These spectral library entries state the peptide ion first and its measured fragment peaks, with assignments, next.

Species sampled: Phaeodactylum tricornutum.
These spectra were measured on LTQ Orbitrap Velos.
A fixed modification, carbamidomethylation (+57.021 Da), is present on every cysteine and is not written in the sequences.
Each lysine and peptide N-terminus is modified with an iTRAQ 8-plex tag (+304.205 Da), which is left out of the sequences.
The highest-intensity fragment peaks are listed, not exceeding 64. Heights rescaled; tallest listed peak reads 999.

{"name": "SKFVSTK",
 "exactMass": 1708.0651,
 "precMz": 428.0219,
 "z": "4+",
 "productMz": [141.094,141.102,143.081,145.109,147.106,147.111,153.106,153.111,157.097,158.081,159.104,160.088,161.110,162.094,162.114,163.098,163.111,165.118,187.621,201.183,203.184,219.149,219.194,221.194,269.517,276.684,302.191,305.214,311.195,316.165,320.202,369.261,374.234,385.192,388.283,391.260,392.244,398.776,403.766,409.271,412.273,412.774,450.310,451.316,471.809,472.310,485.806,486.308,520.336,521.844,534.356,535.842,552.363,570.353,579.351,603.374,621.381,638.396,639.396,656.643,667.410,738.462,753.427,766.473],
 "rel": [29,52,29,19,38,26,80,147,61,60,36,34,82,39,108,49,28,22,42,141,62,24,177,52,34,40,49,74,27,18,18,23,19,19,25,41,51,110,44,25,143,999,19,260,32,306,104,833,17,46,21,98,125,50,17,182,23,28,342,17,23,35,17,18],
 "ion": ["","","","","","","","","","","","","","","","","","","","","","","","","","y2²⁺","","cleaved tag","y3-H2O²⁺","","y3²⁺","","","","","","b1","","b2-H2O²⁺","","","b2²⁺","","y1","","","","b3²⁺","","","y2-H2O","b4²⁺","y2","b5-H2O²⁺","","","y3-H2O","","y3","","","y4","","int KFVS"]}
Estimated confidence: near certain

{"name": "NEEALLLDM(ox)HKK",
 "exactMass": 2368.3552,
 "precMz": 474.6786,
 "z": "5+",
 "productMz": [102.055,141.093,145.109,147.110,153.106,153.111,157.134,159.104,185.129,199.181,201.183,203.184,205.190,219.194,221.194,223.201,227.176,241.082,259.093,266.137,274.651,298.212,305.205,305.216,321.654,339.172,340.894,342.201,368.577,389.906,406.917,419.251,428.249,441.811,442.310,444.611,451.315,465.611,465.944,481.974,482.305,503.638,510.838,520.000,531.268,541.333,543.681,548.294,552.356,565.012,584.359,602.023,602.355,609.870,641.871,660.311,666.412,677.337,694.917,698.412,722.956,731.347,748.375,754.954],
 "rel": [733,121,106,122,976,684,242,88,242,286,259,231,118,252,260,103,178,87,97,82,110,179,141,111,98,87,185,86,102,216,115,767,303,74,488,360,608,113,737,96,528,999,378,164,149,590,266,920,302,482,176,96,121,443,422,246,298,464,83,390,112,128,365,211],
 "ion": ["imm E","","","","","","int AL-CO","","int AL","int LL-CO","","","","","","","int LL","int EE-H2O","int EE","","","int ALL","","cleaved tag","","","y3³⁺","int LLD","","y4³⁺","","b1","y5³⁺","","y2²⁺","","y1","","y6³⁺","","","y7³⁺","y3²⁺","","b2-NH3","y8³⁺","","b2","y4-CH4SO²⁺","y9³⁺","y4²⁺","","","y5-CH4SO²⁺","y5²⁺","b3-NH3","y6-CH4SO²⁺","b3","","y6²⁺","y7-CH4SO²⁺","b4-NH3","b4","y7²⁺"]}
Estimated confidence: near certain